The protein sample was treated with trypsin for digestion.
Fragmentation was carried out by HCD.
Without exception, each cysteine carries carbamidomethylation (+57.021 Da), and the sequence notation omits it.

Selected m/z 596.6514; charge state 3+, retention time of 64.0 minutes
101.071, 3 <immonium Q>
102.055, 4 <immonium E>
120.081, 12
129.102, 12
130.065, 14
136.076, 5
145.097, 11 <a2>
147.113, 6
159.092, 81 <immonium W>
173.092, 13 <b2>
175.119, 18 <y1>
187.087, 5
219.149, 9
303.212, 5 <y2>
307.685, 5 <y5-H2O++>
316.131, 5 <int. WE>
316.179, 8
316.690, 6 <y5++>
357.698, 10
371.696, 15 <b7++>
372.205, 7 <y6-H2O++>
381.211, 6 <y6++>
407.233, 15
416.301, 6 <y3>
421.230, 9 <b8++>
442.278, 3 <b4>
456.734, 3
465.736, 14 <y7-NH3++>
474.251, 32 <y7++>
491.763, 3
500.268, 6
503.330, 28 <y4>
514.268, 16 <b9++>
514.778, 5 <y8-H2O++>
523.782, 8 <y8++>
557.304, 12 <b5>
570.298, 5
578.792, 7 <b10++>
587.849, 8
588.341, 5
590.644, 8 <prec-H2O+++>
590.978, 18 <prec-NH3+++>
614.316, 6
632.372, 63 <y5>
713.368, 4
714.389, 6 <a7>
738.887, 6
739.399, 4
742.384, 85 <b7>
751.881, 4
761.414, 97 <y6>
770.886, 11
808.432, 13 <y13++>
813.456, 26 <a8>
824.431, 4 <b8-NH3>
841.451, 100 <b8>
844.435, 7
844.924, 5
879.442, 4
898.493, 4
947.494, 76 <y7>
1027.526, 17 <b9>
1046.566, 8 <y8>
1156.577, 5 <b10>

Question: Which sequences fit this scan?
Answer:
1) TAIRN[Deamidated]GQVWEESLKR (prob. 0.99)